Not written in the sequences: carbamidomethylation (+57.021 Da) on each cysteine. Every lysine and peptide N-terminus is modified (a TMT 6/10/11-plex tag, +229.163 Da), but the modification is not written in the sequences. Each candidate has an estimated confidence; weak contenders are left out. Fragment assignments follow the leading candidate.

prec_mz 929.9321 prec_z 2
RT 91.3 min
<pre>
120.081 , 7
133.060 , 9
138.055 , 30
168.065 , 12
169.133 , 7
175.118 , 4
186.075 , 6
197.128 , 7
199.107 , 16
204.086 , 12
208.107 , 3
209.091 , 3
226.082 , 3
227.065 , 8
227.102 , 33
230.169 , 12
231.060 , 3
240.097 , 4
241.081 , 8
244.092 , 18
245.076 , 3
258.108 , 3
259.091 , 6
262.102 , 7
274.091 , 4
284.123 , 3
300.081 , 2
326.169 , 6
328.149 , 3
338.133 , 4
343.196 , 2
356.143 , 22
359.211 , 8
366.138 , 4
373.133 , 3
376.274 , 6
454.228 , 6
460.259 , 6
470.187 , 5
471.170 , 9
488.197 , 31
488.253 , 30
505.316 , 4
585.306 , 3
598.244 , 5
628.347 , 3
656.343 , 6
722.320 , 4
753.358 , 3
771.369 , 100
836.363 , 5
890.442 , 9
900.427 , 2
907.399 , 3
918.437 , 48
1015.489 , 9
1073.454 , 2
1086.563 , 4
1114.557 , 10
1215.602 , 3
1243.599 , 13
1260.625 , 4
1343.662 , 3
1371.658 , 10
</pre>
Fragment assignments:
771.37,b5
918.44,b6
227.10,internal EP
488.20,y4
488.25,b2
356.14,internal PEE
244.09,y2-H2O
199.11,internal EP-CO
1243.60,b9
230.17,tag ion
1114.56,b8
1371.66,b10
471.17,y4-NH3
133.06,y1
890.44,a6
1015.49,b7
359.21,b1
241.08,internal EE-H2O
169.13,internal PV-CO
262.10,y2
197.13,internal PV
120.08,F immonium
454.23,internal PVEQ
656.34,b4
460.26,a2
259.09,internal EE
326.17,internal PVE
470.19,y4-H2O
598.24,y5-H2O
1086.56,a8
240.10,internal EQ-H2O
338.13,internal PEE-H2O
585.31,b3
1215.60,a9
753.36,b5-H2O
628.35,a4
245.08,y2-NH3
373.13,y3-H2O
258.11,internal EQ
1343.66,a10
284.12,internal PAD
209.09,internal EP-H2O
900.43,b6-H2O
Leading candidate: EEPADFPVEQPEEN
Est. probability: 0.99
Modifications: only the fixed ones; Molecular formula: C78[13C]4H120N17[15N]O31; Monoisotopic mass: 1857.8471 Da; Intensity explained: 80%; Bond coverage: 12 of 13; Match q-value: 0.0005; Taxon: Homo sapiens; Observed mass: 1857.850 Da; Residues whose order the peaks leave open: P11-E12

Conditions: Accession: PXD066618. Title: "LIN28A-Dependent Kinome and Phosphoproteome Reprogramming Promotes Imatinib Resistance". The sample material stems from Homo sapiens. Recorded for this sample: material: cells; medium: IMDM with GlutaMAX and 10% fetal bovine serum; extract: pSer/pThr phosphopeptides (Ti4+-IMAC). The peptides result from digestion with trypsin. The instrument in this experiment was Q Exactive Plus; ions were fragmented by HCD.